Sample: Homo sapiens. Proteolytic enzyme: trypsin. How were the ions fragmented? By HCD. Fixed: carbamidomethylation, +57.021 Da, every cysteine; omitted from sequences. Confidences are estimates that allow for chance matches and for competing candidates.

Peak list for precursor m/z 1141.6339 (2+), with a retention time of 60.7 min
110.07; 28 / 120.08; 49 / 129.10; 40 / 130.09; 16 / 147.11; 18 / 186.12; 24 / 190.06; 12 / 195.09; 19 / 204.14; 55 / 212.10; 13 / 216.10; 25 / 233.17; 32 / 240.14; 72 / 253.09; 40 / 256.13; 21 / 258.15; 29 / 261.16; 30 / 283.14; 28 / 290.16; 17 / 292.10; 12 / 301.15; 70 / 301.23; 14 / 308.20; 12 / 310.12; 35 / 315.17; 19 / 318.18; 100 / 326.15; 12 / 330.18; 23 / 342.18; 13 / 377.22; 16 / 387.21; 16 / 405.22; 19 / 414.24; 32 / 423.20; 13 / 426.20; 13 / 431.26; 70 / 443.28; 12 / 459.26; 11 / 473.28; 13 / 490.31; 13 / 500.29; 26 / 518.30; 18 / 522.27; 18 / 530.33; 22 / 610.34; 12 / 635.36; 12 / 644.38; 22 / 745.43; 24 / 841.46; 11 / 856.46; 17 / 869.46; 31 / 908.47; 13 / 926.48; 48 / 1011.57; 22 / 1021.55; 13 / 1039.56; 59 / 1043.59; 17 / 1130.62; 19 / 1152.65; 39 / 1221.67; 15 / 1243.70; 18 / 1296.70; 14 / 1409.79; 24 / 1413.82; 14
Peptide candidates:
1) GSLFLVDHGILSGIQTNVINGK: 99%
Molecular formula: C102H168N28O31 | Precursor error: +4.5 ppm | Intensity explained: 84% | Bond coverage: 17 of 21 | Source protein: Polyunsaturated fatty acid lipoxygenase ALOX15B (ALOX15B, O15296) | Location: 285-306 | Protein's organism: Homo sapiens | Precursor neutral mass: 2281.253 Da
Interpreted peaks: 110.07 = Imm-H, 120.08 = Imm-F, 129.10 = y1-H2O, 130.09 = y1-NH3, 147.11 = y1, 186.12 = y2-H2O, 195.09 = int HG, 204.14 = y2, 216.10 = int TN, 233.17 = int LF-CO, 240.14 = b3-H2O, 253.09 = int DH, 258.15 = b3, 261.16 = int LF, 301.15 = y3-NH3, 310.12 = int DHG, 315.17 = int TNV, 318.18 = y3, 377.22 = a4, 387.21 = b4-H2O, 405.22 = b4, 414.24 = y4-NH3, 423.20 = int DHGI, 431.26 = y4, 490.31 = a5, 500.29 = b5-H2O, 518.30 = b5, 530.33 = y5, 644.38 = y6, 745.43 = y7, 841.46 = a8, 856.46 = y8-NH3, 869.46 = b8, 908.47 = b9-H2O, 926.48 = b9, 1011.57 = a10, 1021.55 = b10-H2O, 1039.56 = b10, 1043.59 = y10, 1130.62 = y11, 1152.65 = b11, 1221.67 = b12-H2O, 1243.70 = y12, 1296.70 = b13, 1409.79 = b14, 1413.82 = y14